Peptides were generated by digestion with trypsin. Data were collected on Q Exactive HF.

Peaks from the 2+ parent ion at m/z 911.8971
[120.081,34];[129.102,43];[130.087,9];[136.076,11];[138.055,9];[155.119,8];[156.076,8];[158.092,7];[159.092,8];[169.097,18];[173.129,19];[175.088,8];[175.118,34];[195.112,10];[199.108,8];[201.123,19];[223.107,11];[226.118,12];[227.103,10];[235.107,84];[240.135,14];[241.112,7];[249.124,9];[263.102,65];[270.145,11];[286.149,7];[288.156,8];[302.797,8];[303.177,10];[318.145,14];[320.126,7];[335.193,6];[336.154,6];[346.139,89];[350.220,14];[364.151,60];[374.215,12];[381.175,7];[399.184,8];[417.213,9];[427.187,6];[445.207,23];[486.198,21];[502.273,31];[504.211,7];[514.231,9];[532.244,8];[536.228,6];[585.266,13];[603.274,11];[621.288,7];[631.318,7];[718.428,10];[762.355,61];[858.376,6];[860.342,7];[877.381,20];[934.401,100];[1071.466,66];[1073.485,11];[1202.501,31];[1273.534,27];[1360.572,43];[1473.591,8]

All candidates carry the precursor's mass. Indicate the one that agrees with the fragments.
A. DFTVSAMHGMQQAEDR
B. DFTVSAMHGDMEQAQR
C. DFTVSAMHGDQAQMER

B; DFTVSAMHGDMEQAQR. b and y ions matched to peaks: 11 for A, 16 for B and 12 for C.

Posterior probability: 0.99
Marked peaks: imm(F) = 120.08, y1-NH3 = 158.09, internal TV-CO = 173.13, y1 = 175.12, internal TV = 201.12, a2 = 235.11, internal FT = 249.12, b2 = 263.10, internal TVS-H2O = 270.15, y2-NH3 = 286.15, internal TVS = 288.16, y2 = 303.18, a3 = 336.15, b3-H2O = 346.14, b3 = 364.15, y3 = 374.22, b4-H2O = 445.21, y4 = 502.27, b5-H2O = 532.24, y9²⁺ = 536.23, b6-H2O = 603.27, b6 = 621.29, y5 = 631.32, y6 = 762.36, y7 = 877.38, y8 = 934.40, y9 = 1071.47, y10 = 1202.50, y11 = 1273.53, y12 = 1360.57